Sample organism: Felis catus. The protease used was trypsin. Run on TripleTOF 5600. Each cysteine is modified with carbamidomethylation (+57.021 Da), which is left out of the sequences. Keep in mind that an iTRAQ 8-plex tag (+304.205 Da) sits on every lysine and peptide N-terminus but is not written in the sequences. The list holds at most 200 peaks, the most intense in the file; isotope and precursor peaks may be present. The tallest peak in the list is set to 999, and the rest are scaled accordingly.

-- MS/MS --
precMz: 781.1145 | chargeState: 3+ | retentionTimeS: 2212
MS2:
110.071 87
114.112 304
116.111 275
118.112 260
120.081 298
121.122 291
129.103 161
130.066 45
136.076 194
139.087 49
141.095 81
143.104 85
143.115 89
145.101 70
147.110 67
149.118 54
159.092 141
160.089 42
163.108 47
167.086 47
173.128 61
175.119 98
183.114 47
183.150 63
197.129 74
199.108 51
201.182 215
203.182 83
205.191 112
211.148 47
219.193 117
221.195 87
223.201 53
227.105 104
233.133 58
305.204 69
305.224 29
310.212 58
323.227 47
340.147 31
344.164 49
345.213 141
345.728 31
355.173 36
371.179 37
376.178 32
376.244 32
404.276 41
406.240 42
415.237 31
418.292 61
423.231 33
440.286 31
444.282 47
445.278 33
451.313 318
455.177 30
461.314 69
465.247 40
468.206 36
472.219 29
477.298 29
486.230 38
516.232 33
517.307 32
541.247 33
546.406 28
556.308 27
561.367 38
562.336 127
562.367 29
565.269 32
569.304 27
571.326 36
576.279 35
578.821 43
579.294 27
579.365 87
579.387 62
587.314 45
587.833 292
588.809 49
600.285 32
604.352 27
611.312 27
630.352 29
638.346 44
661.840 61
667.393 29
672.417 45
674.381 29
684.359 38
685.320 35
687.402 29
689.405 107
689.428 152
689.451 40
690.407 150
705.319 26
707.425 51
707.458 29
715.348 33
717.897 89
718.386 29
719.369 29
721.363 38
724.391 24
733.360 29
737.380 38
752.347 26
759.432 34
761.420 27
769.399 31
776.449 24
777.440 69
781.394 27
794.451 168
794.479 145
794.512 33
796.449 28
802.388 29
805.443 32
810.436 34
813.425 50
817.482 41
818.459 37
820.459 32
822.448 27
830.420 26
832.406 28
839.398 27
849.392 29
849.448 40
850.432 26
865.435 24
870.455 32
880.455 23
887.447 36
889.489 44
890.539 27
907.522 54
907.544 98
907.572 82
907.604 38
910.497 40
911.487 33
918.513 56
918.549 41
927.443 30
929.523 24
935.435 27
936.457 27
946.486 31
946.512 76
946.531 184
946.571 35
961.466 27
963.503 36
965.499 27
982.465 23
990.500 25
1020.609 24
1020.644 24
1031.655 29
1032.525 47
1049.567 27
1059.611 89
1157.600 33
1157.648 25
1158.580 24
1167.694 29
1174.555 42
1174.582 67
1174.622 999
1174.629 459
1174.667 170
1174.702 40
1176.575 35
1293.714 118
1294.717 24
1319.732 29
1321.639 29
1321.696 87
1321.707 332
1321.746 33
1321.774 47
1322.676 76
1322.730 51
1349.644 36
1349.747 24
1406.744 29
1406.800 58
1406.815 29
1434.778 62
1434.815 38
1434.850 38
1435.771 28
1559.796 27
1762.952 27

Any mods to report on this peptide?
No modification to report.

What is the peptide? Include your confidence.
  RLDQELDFILSQQK, 99%

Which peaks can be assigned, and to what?
reporter ion: 114.112
reporter ion: 116.111
reporter ion: 118.112
reporter ion: 121.122
b3^2: 345.213
y5-18^2: 445.278
y1: 451.313
b1: 461.314
b5-17^2: 465.247
a2: 546.406
y2-18: 561.367
y2-18 isotope: 562.367
b7-18^2: 578.821
y2: 579.387
b7^2: 587.833
y9-18^2: 689.405
b3: 689.428
y3-17: 690.407
y3: 707.425
b9^2: 717.897
y4-18: 776.449
y4-17: 777.440
y4: 794.479
b4: 817.482
y11-17^2: 818.459
y5-17: 890.539
y5: 907.544
b5: 946.531
y6: 1020.644
b6: 1059.611
b7-17: 1157.600
y7: 1167.694
b7: 1174.629
a8: 1293.714
a8 isotope: 1294.717
b8: 1321.707
a9: 1406.800
b9: 1434.778
b9 isotope: 1435.771
b12: 1762.952

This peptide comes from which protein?
Nucleoporin NSP1-like C-terminal domain-containing protein (NUP62, A0ABI7Z3C0), residues 392 to 405.

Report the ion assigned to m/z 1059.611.
The signal at m/z 1059.611 is annotated b6: the first 6 residues (RLDQEL), charge 1+.

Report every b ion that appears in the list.
b1, b3, b4, b5, b6, b7, b8, b9 and b12.